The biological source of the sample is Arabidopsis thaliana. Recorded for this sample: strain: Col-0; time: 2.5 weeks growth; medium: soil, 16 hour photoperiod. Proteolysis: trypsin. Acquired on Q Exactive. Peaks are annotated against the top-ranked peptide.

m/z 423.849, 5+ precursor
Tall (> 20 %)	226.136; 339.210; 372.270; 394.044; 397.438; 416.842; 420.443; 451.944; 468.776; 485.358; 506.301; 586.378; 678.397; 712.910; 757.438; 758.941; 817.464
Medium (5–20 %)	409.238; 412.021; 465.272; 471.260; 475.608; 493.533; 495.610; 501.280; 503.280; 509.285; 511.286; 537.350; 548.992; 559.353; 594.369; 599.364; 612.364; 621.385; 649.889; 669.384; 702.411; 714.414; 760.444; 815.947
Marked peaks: b3-H2O (339.210), y3 (372.270), y7^2 (409.238), precursor-NH3^5 (420.443), y12^3 (451.944), b4 (471.260), y13^3 (506.301), y14^3 (548.992), b5 (599.364), b11^2 (649.889), b12-H2O^2 (669.384), b12^2 (678.397), y13^2 (758.941), y6 (760.444), b14^2 (815.947), y7 (817.464)
Rank 1: DKLNKYGRPLLGC[Propionamide]TIKPK (40%)
Neutral mass: 2114.209 Da